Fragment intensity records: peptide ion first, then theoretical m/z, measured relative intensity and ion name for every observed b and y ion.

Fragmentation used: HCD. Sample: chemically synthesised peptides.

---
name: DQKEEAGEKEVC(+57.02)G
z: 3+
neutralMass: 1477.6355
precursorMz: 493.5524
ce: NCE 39
mz_values: [1144.512, 1015.469, 887.374, 778.340, 758.332, 721.319, 702.309, 701.310, 630.273, 622.294, 592.276, 572.759, 508.238, 501.230, 372.188, 351.159, 335.138, 315.640, 244.093, 236.070]
intensity_values: [0.040, 0.060, 0.200, 0.120, 0.070, 0.070, 0.050, 0.140, 0.420, 0.090, 0.200, 0.340, 0.090, 0.380, 0.100, 0.180, 0.070, 0.040, 0.640, 1.000]
annotation: ["b10+", "b9+", "b8+", "y7+", "b7+", "y6+", "b12++", "b6+", "b5+", "b11++", "y5+", "b10++", "b9++", "b4+", "b3+", "b6++", "y3+", "b5++", "b2+", "y2+"]

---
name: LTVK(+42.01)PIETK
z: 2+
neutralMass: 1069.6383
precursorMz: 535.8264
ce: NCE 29
mz_values: [957.562, 856.514, 823.492, 757.445, 587.340, 490.287, 484.313, 479.284, 428.761, 379.226, 377.203, 248.160, 215.139, 147.113]
intensity_values: [0.130, 0.460, 0.010, 0.490, 1.000, 0.020, 0.060, 0.150, 0.280, 0.110, 0.060, 0.150, 0.260, 0.120]
annotation: ["y8+", "y7+", "b7+", "y6+", "y5+", "y4+", "b4+", "y8++", "y7++", "y6++", "y3+", "y2+", "b2+", "y1+"]

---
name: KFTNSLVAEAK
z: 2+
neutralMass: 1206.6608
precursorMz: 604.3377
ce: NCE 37
mz_values: [1079.573, 1061.563, 990.525, 932.505, 861.483, 831.457, 790.446, 717.414, 691.377, 630.382, 578.293, 517.298, 491.261, 418.230, 377.218, 359.211, 347.193, 346.192, 276.171, 218.150, 147.113]
intensity_values: [0.256, 0.047, 0.070, 0.465, 0.116, 0.186, 0.186, 0.233, 0.186, 0.140, 0.093, 0.372, 0.023, 0.675, 0.070, 0.047, 0.209, 0.023, 0.233, 1.000, 0.535]
annotation: ["y10+", "b10+", "b9+", "y9+", "b8+", "y8+", "b7+", "y7+", "b6+", "y6+", "b5+", "y5+", "b4+", "y4+", "b3+", "y7++", "y3+", "b6++", "b2+", "y2+", "y1+"]

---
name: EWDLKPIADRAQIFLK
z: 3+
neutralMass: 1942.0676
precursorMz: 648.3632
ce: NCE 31
mz_values: [1271.747, 1061.610, 898.988, 875.546, 842.446, 814.480, 768.912, 756.967, 719.445, 712.370, 700.425, 636.377, 544.240, 531.309, 520.349, 438.277, 431.156, 407.265, 316.129, 260.197, 147.113]
intensity_values: [0.150, 0.060, 0.030, 0.040, 0.100, 0.360, 0.120, 0.180, 0.010, 0.070, 0.310, 1.000, 0.030, 0.020, 0.010, 0.050, 0.180, 0.080, 0.050, 0.160, 0.290]
annotation: ["y11+", "y9+", "b15++", "y7+", "b14++", "y14++", "b13++", "y13++", "y6+", "b12++", "y12++", "y11++", "b4+", "y9++", "y4+", "y7++", "b3+", "y3+", "b2+", "y2+", "y1+"]

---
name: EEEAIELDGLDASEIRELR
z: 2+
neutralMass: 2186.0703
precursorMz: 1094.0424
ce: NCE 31
mz_values: [1899.882, 1615.829, 1373.702, 1258.675, 1214.542, 1088.569, 1029.521, 973.543, 965.000, 929.410, 902.505, 900.479, 864.960, 814.383, 808.418, 743.897, 701.299, 687.355, 686.431, 629.841, 572.256, 459.172, 417.246, 388.135, 288.203, 259.092, 175.119]
intensity_values: [0.010, 0.010, 0.030, 0.170, 0.040, 0.010, 0.090, 0.320, 0.120, 0.060, 0.010, 0.110, 0.030, 0.010, 0.030, 0.130, 0.060, 0.030, 0.060, 1.000, 0.060, 0.070, 0.030, 0.040, 0.140, 0.010, 0.060]
annotation: ["b17+", "y14+", "y12+", "y11+", "b11+", "y9+", "y18++", "y8+", "y17++", "b8+", "y7+", "y16++", "y15++", "b7+", "y14++", "y13++", "b6+", "y12++", "y5+", "y11++", "b5+", "b4+", "y3+", "b3+", "y2+", "b2+", "y1+"]

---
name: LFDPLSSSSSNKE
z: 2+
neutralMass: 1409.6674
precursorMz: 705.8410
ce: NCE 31
mz_values: [1297.591, 1150.522, 1035.495, 938.443, 825.358, 738.326, 673.356, 651.294, 586.324, 575.765, 564.262, 518.251, 477.230, 376.187, 276.155, 261.160]
intensity_values: [0.060, 0.500, 1.000, 0.180, 0.550, 0.250, 0.060, 0.160, 0.070, 0.050, 0.120, 0.490, 0.070, 0.450, 0.060, 0.410]
annotation: ["y12+", "y11+", "y10+", "y9+", "y8+", "y7+", "b6+", "y6+", "b5+", "y11++", "y5+", "y10++", "y4+", "b3+", "y2+", "b2+"]

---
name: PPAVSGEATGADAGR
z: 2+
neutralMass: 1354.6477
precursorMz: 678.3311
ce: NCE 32
mz_values: [1258.602, 1161.549, 1090.512, 1053.485, 991.444, 904.412, 867.421, 847.390, 810.399, 718.348, 709.352, 647.311, 638.314, 629.805, 546.263, 545.760, 509.272, 489.242, 452.250, 418.204, 365.218, 303.178, 266.150, 232.140, 195.113, 175.119]
intensity_values: [0.400, 0.360, 0.380, 0.250, 1.000, 0.370, 0.020, 0.100, 0.030, 0.270, 0.050, 0.170, 0.070, 0.670, 0.130, 0.020, 0.020, 0.020, 0.090, 0.040, 0.260, 0.570, 0.250, 0.030, 0.100, 0.090]
annotation: ["y14+", "y13+", "y12+", "b12+", "y11+", "y10+", "b10+", "y9+", "b9+", "y8+", "b8+", "y7+", "b7+", "y14++", "y6+", "y12++", "b6+", "y5+", "b5+", "y4+", "b4+", "y3+", "b3+", "y2+", "b2+", "y1+"]

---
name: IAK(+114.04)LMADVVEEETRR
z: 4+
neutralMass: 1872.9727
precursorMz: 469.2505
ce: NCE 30
mz_values: [857.455, 819.396, 772.387, 742.428, 724.364, 690.353, 671.391, 667.822, 602.302, 587.637, 566.783, 563.958, 561.310, 540.350, 509.270, 459.736, 432.268, 429.231, 427.266, 410.201, 345.680, 336.199, 281.159, 216.638, 185.128, 175.119]
intensity_values: [0.050, 0.010, 0.010, 0.140, 0.430, 0.020, 0.060, 0.440, 1.000, 0.050, 0.670, 0.070, 0.020, 0.100, 0.500, 0.740, 0.020, 0.020, 0.130, 0.230, 0.060, 0.010, 0.020, 0.030, 0.090, 0.100]
annotation: ["b7+", "y6+", "b13++", "b6+", "y12++", "y5+", "b5+", "y11++", "y10++", "y14+++", "y9++", "y13+++", "y4+", "b4+", "y8++", "y7++", "y3+", "b7++", "b3+", "y6++", "y5++", "b5++", "y4++", "y3++", "b2+", "y1+"]

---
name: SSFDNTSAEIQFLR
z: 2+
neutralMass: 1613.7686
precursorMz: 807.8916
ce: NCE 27
mz_values: [1440.712, 1293.643, 1178.616, 1064.573, 963.526, 939.369, 876.494, 805.457, 720.859, 676.414, 652.257, 563.330, 551.210, 437.167, 435.271, 322.140, 288.203, 175.119, 175.071]
intensity_values: [0.030, 0.380, 0.360, 0.460, 1.000, 0.030, 0.580, 0.440, 0.050, 0.320, 0.090, 0.370, 0.070, 0.140, 0.210, 0.050, 0.160, 0.160, 0.100]
annotation: ["y12+", "y11+", "y10+", "y9+", "y8+", "b9+", "y7+", "y6+", "y12++", "y5+", "b6+", "y4+", "b5+", "b4+", "y3+", "b3+", "y2+", "y1+", "b2+"]

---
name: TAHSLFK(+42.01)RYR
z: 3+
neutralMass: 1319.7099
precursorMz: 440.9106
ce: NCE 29
mz_values: [811.457, 610.338, 574.820, 506.290, 462.774, 406.232, 338.182, 310.151, 175.119, 173.092]
intensity_values: [0.010, 0.120, 0.750, 1.000, 0.120, 0.040, 0.030, 0.050, 0.040, 0.060]
annotation: ["y5+", "y9++", "y8++", "y7++", "y6++", "y5++", "y2+", "b3+", "y1+", "b2+"]

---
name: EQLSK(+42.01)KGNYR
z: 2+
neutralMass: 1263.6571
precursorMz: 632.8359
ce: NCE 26
mz_values: [1007.563, 894.479, 813.446, 807.447, 756.425, 637.342, 628.330, 568.315, 509.247, 504.285, 452.225, 447.743, 404.227, 371.193, 338.182, 258.108, 175.119]
intensity_values: [0.810, 1.000, 0.030, 0.370, 0.030, 0.690, 0.060, 0.370, 0.790, 0.780, 0.080, 0.250, 0.070, 0.170, 0.120, 0.670, 0.150]
annotation: ["y8+", "y7+", "b7+", "y6+", "b6+", "y5+", "b5+", "y9++", "y4+", "y8++", "y3+", "y7++", "y6++", "b3+", "y2+", "b2+", "y1+"]

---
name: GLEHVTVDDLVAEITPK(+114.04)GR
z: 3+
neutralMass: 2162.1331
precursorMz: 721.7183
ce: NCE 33
mz_values: [1378.685, 1249.642, 1178.605, 1084.611, 1079.537, 985.543, 966.453, 914.505, 851.426, 796.912, 785.463, 736.399, 714.378, 672.379, 637.330, 625.325, 589.806, 571.331, 540.272, 536.283, 493.275, 483.730, 474.278, 437.214, 393.235, 336.693, 300.155, 286.169, 232.140, 175.119, 171.113]
intensity_values: [0.110, 0.100, 0.190, 0.110, 0.870, 0.920, 0.780, 0.510, 0.100, 0.020, 0.600, 0.110, 0.020, 0.930, 0.100, 0.080, 0.110, 1.000, 0.210, 0.210, 0.020, 0.190, 0.030, 0.070, 0.020, 0.090, 0.050, 0.220, 0.050, 0.060, 0.070]
annotation: ["b13+", "b12+", "b11+", "y9+", "b10+", "y8+", "b9+", "y7+", "b8+", "b15++", "y6+", "b7+", "y12++", "y5+", "b6+", "b12++", "b11++", "y4+", "b10++", "b5+", "y8++", "b9++", "y3+", "b4+", "y6++", "y5++", "b3+", "y4++", "y2+", "y1+", "b2+"]

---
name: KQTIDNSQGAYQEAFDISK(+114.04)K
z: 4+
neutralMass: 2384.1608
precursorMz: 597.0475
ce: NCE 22
mz_values: [1051.542, 1043.512, 922.499, 915.453, 898.908, 851.462, 843.410, 799.894, 787.394, 767.860, 735.865, 732.342, 710.343, 707.354, 704.394, 700.362, 671.836, 667.820, 590.304, 589.367, 533.599, 526.275, 522.259, 490.912, 486.741, 476.283, 471.293, 461.753, 458.230, 448.226, 426.235, 394.201, 358.208, 352.701, 147.113]
intensity_values: [0.080, 0.070, 0.100, 0.110, 0.100, 0.320, 0.090, 0.140, 0.160, 0.090, 1.000, 0.200, 0.040, 0.190, 0.290, 0.180, 0.370, 0.050, 0.220, 0.180, 0.090, 0.140, 0.070, 0.060, 0.110, 0.250, 0.060, 0.060, 0.070, 0.120, 0.110, 0.340, 0.040, 0.050, 0.080]
annotation: ["y8+", "b10+", "y7+", "b8+", "b16++", "y6+", "y14++", "y13++", "b7+", "b14++", "y12++", "b13++", "y18+++", "y11++", "y5+", "b6+", "y10++", "b12++", "y9++", "y4+", "y13+++", "y8++", "b10++", "y12+++", "b9++", "y3+", "b4+", "y7++", "b8++", "y10+++", "y6++", "b7++", "b3+", "y5++", "y1+"]

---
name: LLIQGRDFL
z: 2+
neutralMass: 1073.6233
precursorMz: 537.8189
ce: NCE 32
mz_values: [961.547, 943.536, 848.462, 796.468, 735.378, 607.320, 550.298, 424.735, 368.193, 340.259, 279.170, 227.175, 132.102]
intensity_values: [0.150, 0.040, 1.000, 0.040, 0.800, 0.470, 0.020, 0.080, 0.030, 0.030, 0.020, 0.560, 0.050]
annotation: ["y8+", "b8+", "y7+", "b7+", "y6+", "y5+", "y4+", "y7++", "y6++", "b3+", "y2+", "b2+", "y1+"]